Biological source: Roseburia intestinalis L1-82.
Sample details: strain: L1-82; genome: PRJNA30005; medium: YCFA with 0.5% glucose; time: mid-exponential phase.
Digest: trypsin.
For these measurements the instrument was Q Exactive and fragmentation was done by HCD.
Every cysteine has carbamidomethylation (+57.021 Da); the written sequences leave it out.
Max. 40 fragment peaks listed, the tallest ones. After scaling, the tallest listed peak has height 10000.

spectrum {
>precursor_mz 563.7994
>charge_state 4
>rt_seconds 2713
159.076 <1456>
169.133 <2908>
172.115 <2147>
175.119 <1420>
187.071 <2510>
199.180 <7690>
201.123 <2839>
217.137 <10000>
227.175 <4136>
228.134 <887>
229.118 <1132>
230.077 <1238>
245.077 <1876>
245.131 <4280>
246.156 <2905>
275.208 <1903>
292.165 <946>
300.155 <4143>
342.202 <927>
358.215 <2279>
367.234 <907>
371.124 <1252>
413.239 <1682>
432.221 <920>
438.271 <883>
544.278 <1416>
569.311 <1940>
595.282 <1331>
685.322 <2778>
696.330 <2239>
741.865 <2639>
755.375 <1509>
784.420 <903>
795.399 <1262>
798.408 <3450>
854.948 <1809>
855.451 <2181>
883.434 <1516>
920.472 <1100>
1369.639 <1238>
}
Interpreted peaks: 300.155 b3, 798.408 y13^2, 685.322 y11^2, 741.865 y12^2, 187.071 b2, 358.215 IIM internal, 855.451 y14^2+i, 569.311 y4, 275.208 y2, 854.948 y14^2, 413.239 b4, 883.434 y7, 755.375 y6, 159.076 a2, 544.278 b5, 1369.639 y11, 920.472 y15^2, 342.202 DII internal, 438.271 y3
Proposed peptide: ADIIMILINDEKQADMYKK
Confidence in the match: 99%
Modifications: none; Chemical formula: C99H166N24O31S2; Calculated mass: 2251.1592 Da; Bonds covered: 12 of 18; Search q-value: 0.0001; Protein match: Ketol-acid reductoisomerase (NADP(+)) (ilvC, C7GFH3); Protein positions: 75-93; Residues the ladder does not order: A1-D2, N9-K12, A14-D15